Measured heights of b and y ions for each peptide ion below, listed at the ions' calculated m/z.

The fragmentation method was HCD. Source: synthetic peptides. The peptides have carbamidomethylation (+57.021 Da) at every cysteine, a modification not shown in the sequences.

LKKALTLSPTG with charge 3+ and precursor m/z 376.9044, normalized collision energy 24
mz = 177.087 h = 9 ion = y2
mz = 242.186 h = 6 ion = b2
mz = 274.140 h = 2 ion = y3
mz = 277.705 h = 5 ion = b5^2
mz = 328.229 h = 4 ion = b6^2
mz = 384.771 h = 7 ion = b7^2
mz = 428.287 h = 100 ion = b8^2
mz = 441.318 h = 6 ion = b4
mz = 476.813 h = 17 ion = b9^2
mz = 527.337 h = 11 ion = b10^2
mz = 554.402 h = 3 ion = b5
mz = 655.450 h = 4 ion = b6
mz = 768.534 h = 3 ion = b7
mz = 855.566 h = 9 ion = b8

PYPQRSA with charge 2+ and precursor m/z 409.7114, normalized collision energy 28
mz = 261.123 h = 7 ion = b2
mz = 279.653 h = 17 ion = y5^2
mz = 461.247 h = 9 ion = y4
mz = 558.299 h = 100 ion = y5
mz = 721.363 h = 14 ion = y6

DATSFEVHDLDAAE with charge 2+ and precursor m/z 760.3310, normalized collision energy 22
mz = 148.060 h = 69 ion = y1
mz = 187.071 h = 18 ion = b2
mz = 219.098 h = 90 ion = y2
mz = 288.119 h = 21 ion = b3
mz = 290.135 h = 17 ion = y3
mz = 375.151 h = 5 ion = b4
mz = 405.162 h = 9 ion = y4
mz = 518.246 h = 1 ion = y5
mz = 522.219 h = 4 ion = b5
mz = 558.254 h = 10 ion = b10^2
mz = 573.259 h = 1 ion = y10^2
mz = 615.767 h = 69 ion = b11^2
mz = 616.775 h = 1 ion = y11^2
mz = 633.273 h = 11 ion = y6
mz = 651.286 h = 100 ion = b12^2
mz = 667.299 h = 13 ion = y12^2
mz = 686.804 h = 42 ion = b13^2
mz = 750.330 h = 4 ion = b7
mz = 770.332 h = 10 ion = y7
mz = 869.400 h = 8 ion = y8
mz = 887.389 h = 3 ion = b8
mz = 998.443 h = 17 ion = y9
mz = 1002.416 h = 3 ion = b9
mz = 1115.500 h = 21 ion = b10
mz = 1145.511 h = 13 ion = y10
mz = 1230.527 h = 26 ion = b11
mz = 1232.543 h = 16 ion = y11
mz = 1301.564 h = 53 ion = b12
mz = 1333.591 h = 3 ion = y12
mz = 1372.602 h = 24 ion = b13

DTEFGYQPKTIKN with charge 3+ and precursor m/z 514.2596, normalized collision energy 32
mz = 133.061 h = 45 ion = y1
mz = 217.082 h = 57 ion = b2
mz = 261.156 h = 41 ion = y2
mz = 346.124 h = 18 ion = b3
mz = 350.721 h = 10 ion = y6^2
mz = 374.240 h = 7 ion = y3
mz = 414.751 h = 9 ion = y7^2
mz = 475.287 h = 10 ion = y4
mz = 496.282 h = 13 ion = y8^2
mz = 524.793 h = 84 ion = y9^2
mz = 598.327 h = 75 ion = y10^2
mz = 603.382 h = 5 ion = y5
mz = 662.848 h = 23 ion = y11^2
mz = 700.435 h = 100 ion = y6
mz = 828.494 h = 7 ion = y7
mz = 991.557 h = 2 ion = y8
mz = 1048.579 h = 11 ion = y9

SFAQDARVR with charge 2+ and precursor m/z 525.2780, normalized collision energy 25
mz = 175.119 h = 79 ion = y1
mz = 235.108 h = 78 ion = b2
mz = 251.166 h = 96 ion = y4^2
mz = 274.187 h = 14 ion = y2
mz = 306.145 h = 26 ion = b3
mz = 308.680 h = 8 ion = y5^2
mz = 372.709 h = 13 ion = y6^2
mz = 388.688 h = 2 ion = b7^2
mz = 408.228 h = 48 ion = y7^2
mz = 430.288 h = 5 ion = y3
mz = 434.203 h = 10 ion = b4
mz = 481.762 h = 14 ion = y8^2
mz = 501.326 h = 100 ion = y4
mz = 549.230 h = 47 ion = b5
mz = 616.353 h = 18 ion = y5
mz = 744.411 h = 9 ion = y6
mz = 776.369 h = 10 ion = b7
mz = 815.448 h = 14 ion = y7
mz = 875.437 h = 38 ion = b8

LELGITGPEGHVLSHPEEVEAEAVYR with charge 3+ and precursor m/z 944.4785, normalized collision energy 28
mz = 175.119 h = 6 ion = y1
mz = 243.134 h = 35 ion = b2
mz = 356.218 h = 10 ion = b3
mz = 413.239 h = 39 ion = b4
mz = 508.288 h = 6 ion = y4
mz = 526.324 h = 13 ion = b5
mz = 627.371 h = 6 ion = b6
mz = 637.330 h = 2 ion = y5
mz = 646.312 h = 22 ion = y11^2
mz = 684.393 h = 6 ion = b7
mz = 708.367 h = 6 ion = y6
mz = 714.841 h = 2 ion = y12^2
mz = 758.357 h = 3 ion = y13^2
mz = 770.910 h = 6 ion = b15^2
mz = 814.899 h = 5 ion = y14^2
mz = 837.410 h = 9 ion = y7
mz = 864.434 h = 45 ion = y15^2
mz = 932.963 h = 5 ion = y16^2
mz = 936.479 h = 9 ion = y8
mz = 961.474 h = 12 ion = y17^2
mz = 1065.521 h = 8 ion = y9
mz = 1074.521 h = 42 ion = y19^2
mz = 1103.032 h = 74 ion = y20^2
mz = 1104.568 h = 8 ion = b11
mz = 1153.556 h = 100 ion = y21^2
mz = 1194.564 h = 4 ion = y10
mz = 1210.098 h = 10 ion = y22^2
mz = 1238.609 h = 27 ion = y23^2
mz = 1291.616 h = 30 ion = y11
mz = 1295.151 h = 14 ion = y24^2
mz = 1428.675 h = 5 ion = y12
mz = 1515.707 h = 4 ion = y13
mz = 1540.812 h = 3 ion = b15
mz = 1628.792 h = 4 ion = y14

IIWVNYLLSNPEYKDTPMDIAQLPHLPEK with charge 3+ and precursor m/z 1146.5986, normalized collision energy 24
mz = 147.113 h = 7 ion = y1
mz = 227.175 h = 30 ion = b2
mz = 276.155 h = 5 ion = y2
mz = 373.208 h = 86 ion = y3
mz = 413.255 h = 65 ion = b3
mz = 486.292 h = 12 ion = y4
mz = 512.323 h = 28 ion = b4
mz = 516.795 h = 7 ion = y9^2
mz = 573.338 h = 16 ion = y10^2
mz = 623.351 h = 5 ion = y5
mz = 626.366 h = 13 ion = b5
mz = 630.851 h = 10 ion = y11^2
mz = 720.404 h = 100 ion = y6
mz = 744.898 h = 93 ion = y13^2
mz = 789.429 h = 40 ion = b6
mz = 795.421 h = 24 ion = y14^2
mz = 833.488 h = 25 ion = y7
mz = 852.935 h = 5 ion = y15^2
mz = 902.513 h = 31 ion = b7
mz = 916.982 h = 12 ion = y16^2
mz = 924.980 h = 8 ion = b15^2
mz = 961.547 h = 27 ion = y8
mz = 975.504 h = 32 ion = b16^2
mz = 1015.598 h = 27 ion = b8
mz = 1032.584 h = 38 ion = y9
mz = 1102.630 h = 13 ion = b9
mz = 1111.562 h = 77 ion = y19^2
mz = 1168.583 h = 41 ion = y20^2
mz = 1203.606 h = 15 ion = b20^2
mz = 1212.099 h = 80 ion = y21^2
mz = 1216.672 h = 11 ion = b10
mz = 1239.125 h = 10 ion = b21^2
mz = 1260.695 h = 14 ion = y11
mz = 1268.641 h = 50 ion = y22^2
mz = 1303.154 h = 10 ion = b22^2
mz = 1325.183 h = 46 ion = y23^2
mz = 1359.696 h = 17 ion = b23^2
mz = 1406.715 h = 29 ion = y24^2
mz = 1463.736 h = 57 ion = y25^2
mz = 1476.752 h = 9 ion = b25^2
mz = 1488.788 h = 36 ion = y13
mz = 1513.271 h = 19 ion = y26^2
mz = 1533.294 h = 24 ion = b26^2
mz = 1606.310 h = 23 ion = y27^2
mz = 1950.001 h = 15 ion = b16

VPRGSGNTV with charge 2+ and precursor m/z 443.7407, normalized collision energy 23
mz = 118.086 h = 34 ion = y1
mz = 219.134 h = 69 ion = y2
mz = 385.201 h = 73 ion = b8^2
mz = 394.206 h = 40 ion = y8^2
mz = 668.347 h = 100 ion = b7
mz = 769.395 h = 96 ion = b8
mz = 787.406 h = 47 ion = y8

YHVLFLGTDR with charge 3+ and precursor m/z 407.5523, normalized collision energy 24
mz = 175.119 h = 10 ion = y1
mz = 196.100 h = 2 ion = y3^2
mz = 224.611 h = 1 ion = y4^2
mz = 281.153 h = 4 ion = y5^2
mz = 290.146 h = 7 ion = y2
mz = 301.130 h = 11 ion = b2
mz = 330.679 h = 1 ion = b5^2
mz = 387.221 h = 1 ion = b6^2
mz = 391.194 h = 10 ion = y3
mz = 400.198 h = 18 ion = b3
mz = 448.215 h = 100 ion = y4
mz = 513.282 h = 24 ion = b4
mz = 561.299 h = 14 ion = y5
mz = 660.350 h = 44 ion = b5
mz = 708.367 h = 1 ion = y6
mz = 773.434 h = 2 ion = b6

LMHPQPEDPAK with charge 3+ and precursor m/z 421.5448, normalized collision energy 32
mz = 147.113 h = 41 ion = y1
mz = 158.105 h = 2 ion = y3^2
mz = 218.150 h = 18 ion = y2
mz = 245.132 h = 1 ion = b2
mz = 304.155 h = 5 ion = b5^2
mz = 315.203 h = 100 ion = y3
mz = 328.666 h = 8 ion = y6^2
mz = 352.681 h = 1 ion = b6^2
mz = 382.191 h = 43 ion = b3
mz = 430.230 h = 16 ion = y4
mz = 441.222 h = 4 ion = y8^2
mz = 479.243 h = 2 ion = b4
mz = 509.751 h = 3 ion = y9^2
mz = 559.272 h = 8 ion = y5
mz = 575.271 h = 3 ion = y10^2
mz = 607.302 h = 22 ion = b5
mz = 656.325 h = 51 ion = y6
mz = 833.397 h = 1 ion = b7
mz = 881.436 h = 28 ion = y8
mz = 948.424 h = 3 ion = b8

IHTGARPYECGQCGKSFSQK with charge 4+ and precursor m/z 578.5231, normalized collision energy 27
mz = 147.113 h = 8 ion = y1
mz = 251.150 h = 36 ion = b2
mz = 352.198 h = 5 ion = b3
mz = 596.304 h = 6 ion = y5
mz = 643.784 h = 3 ion = y11^2
mz = 653.965 h = 13 ion = y17^3
mz = 685.817 h = 4 ion = b12^2
mz = 687.647 h = 100 ion = y18^3
mz = 722.327 h = 4 ion = b19^3
mz = 733.334 h = 7 ion = y19^3

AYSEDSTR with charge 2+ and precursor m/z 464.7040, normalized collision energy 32
mz = 175.119 h = 13 ion = y1
mz = 235.108 h = 11 ion = b2
mz = 363.199 h = 13 ion = y3
mz = 478.226 h = 15 ion = y4
mz = 607.268 h = 15 ion = y5
mz = 694.300 h = 100 ion = y6

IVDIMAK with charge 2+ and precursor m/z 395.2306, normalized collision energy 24
mz = 147.113 h = 3 ion = y1
mz = 213.160 h = 19 ion = b2
mz = 218.150 h = 10 ion = y2
mz = 328.187 h = 5 ion = b3
mz = 338.689 h = 1 ion = y6^2
mz = 349.190 h = 11 ion = y3
mz = 441.271 h = 1 ion = b4
mz = 462.274 h = 11 ion = y4
mz = 572.311 h = 1 ion = b5
mz = 577.301 h = 100 ion = y5
mz = 676.370 h = 53 ion = y6

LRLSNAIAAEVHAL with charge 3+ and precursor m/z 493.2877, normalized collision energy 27
mz = 132.102 h = 6 ion = y1
mz = 203.139 h = 2 ion = y2
mz = 292.679 h = 1 ion = b5^2
mz = 320.177 h = 4 ion = y6^2
mz = 328.198 h = 10 ion = b6^2
mz = 340.198 h = 15 ion = y3
mz = 355.695 h = 3 ion = y7^2
mz = 384.740 h = 4 ion = b7^2
mz = 412.237 h = 2 ion = y8^2
mz = 420.259 h = 2 ion = b8^2
mz = 439.266 h = 8 ion = y4
mz = 568.309 h = 11 ion = y5
mz = 584.352 h = 12 ion = b5
mz = 638.362 h = 1 ion = b12^2
mz = 639.346 h = 23 ion = y6
mz = 655.389 h = 100 ion = b6
mz = 710.383 h = 54 ion = y7
mz = 768.473 h = 16 ion = b7
mz = 823.467 h = 2 ion = y8
mz = 839.510 h = 4 ion = b8